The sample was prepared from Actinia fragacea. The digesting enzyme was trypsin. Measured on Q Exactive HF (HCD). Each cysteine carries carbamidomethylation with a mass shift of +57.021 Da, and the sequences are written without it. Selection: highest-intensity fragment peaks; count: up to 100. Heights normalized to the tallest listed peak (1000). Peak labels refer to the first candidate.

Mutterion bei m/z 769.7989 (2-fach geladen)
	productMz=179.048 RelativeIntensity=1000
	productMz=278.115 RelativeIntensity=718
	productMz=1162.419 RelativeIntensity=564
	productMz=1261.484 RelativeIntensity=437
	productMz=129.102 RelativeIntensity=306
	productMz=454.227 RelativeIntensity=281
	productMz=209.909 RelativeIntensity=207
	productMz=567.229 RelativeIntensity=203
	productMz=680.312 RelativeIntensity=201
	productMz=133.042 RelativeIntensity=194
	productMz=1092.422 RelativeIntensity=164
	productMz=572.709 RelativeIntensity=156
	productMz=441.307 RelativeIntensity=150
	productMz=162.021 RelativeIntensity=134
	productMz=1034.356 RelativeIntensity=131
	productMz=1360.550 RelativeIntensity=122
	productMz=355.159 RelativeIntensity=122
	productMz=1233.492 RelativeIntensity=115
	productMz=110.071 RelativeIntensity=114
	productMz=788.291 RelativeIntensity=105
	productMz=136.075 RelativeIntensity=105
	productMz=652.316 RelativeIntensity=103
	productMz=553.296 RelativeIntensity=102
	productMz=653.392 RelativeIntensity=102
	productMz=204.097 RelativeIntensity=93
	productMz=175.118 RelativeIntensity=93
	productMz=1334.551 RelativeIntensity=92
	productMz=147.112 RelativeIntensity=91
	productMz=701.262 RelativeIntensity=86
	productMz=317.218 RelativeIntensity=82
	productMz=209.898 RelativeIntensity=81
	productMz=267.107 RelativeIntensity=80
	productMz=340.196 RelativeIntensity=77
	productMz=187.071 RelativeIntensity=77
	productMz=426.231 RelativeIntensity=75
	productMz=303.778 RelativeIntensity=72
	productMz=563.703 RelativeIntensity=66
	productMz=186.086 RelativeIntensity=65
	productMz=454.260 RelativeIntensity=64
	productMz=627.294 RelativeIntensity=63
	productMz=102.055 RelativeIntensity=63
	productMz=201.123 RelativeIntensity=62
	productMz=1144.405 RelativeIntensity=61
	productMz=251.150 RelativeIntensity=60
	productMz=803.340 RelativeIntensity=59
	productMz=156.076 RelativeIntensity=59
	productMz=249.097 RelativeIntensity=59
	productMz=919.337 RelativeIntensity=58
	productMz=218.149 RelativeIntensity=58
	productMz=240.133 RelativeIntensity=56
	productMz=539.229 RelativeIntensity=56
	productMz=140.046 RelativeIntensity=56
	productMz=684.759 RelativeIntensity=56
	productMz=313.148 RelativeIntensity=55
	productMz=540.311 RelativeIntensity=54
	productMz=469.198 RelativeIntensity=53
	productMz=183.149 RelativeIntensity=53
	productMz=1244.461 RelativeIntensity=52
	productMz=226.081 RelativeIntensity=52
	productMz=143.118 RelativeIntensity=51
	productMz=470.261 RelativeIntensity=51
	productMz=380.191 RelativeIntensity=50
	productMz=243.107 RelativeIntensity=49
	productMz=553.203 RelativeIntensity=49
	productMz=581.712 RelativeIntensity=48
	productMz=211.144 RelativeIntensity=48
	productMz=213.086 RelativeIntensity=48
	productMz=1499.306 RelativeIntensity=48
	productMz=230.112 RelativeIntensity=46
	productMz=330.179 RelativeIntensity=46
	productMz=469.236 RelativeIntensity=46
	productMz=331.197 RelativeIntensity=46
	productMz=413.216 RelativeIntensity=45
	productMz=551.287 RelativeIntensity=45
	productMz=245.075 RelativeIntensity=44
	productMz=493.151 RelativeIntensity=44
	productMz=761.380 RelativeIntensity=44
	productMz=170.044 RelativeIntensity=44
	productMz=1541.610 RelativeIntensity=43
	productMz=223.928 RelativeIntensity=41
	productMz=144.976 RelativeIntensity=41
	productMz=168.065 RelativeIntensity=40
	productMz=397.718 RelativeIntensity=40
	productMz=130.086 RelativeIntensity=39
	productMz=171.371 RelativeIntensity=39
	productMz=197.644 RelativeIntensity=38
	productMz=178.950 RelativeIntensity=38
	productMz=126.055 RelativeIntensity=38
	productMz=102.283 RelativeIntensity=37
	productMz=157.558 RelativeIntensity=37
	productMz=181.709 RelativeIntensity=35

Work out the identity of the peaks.
179.05 (y1) | 278.12 (y2) | 1162.42 (b11) | 1261.48 (b12) | 133.04 (imm C(cam)) | 572.71 (b11-H2O++) | 1034.36 (b9) | 1360.55 (b13) | 1233.49 (a12) | 110.07 (imm H) | 788.29 (b7) | 701.26 (b6) | 1144.41 (b11-H2O) | 919.34 (b8) | 1244.46 (b12-NH3) | 553.20 (b10++) | 581.71 (b11++)

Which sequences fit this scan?
TTSCNHSMDAGVVC (confidence 0.99)

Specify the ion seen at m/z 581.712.
Assignment for m/z 581.712: b11++, i.e. the first 11 residues (TTSCNHSMDAG), charge 2+.

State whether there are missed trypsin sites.
It has none.

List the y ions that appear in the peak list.
y1 and y2.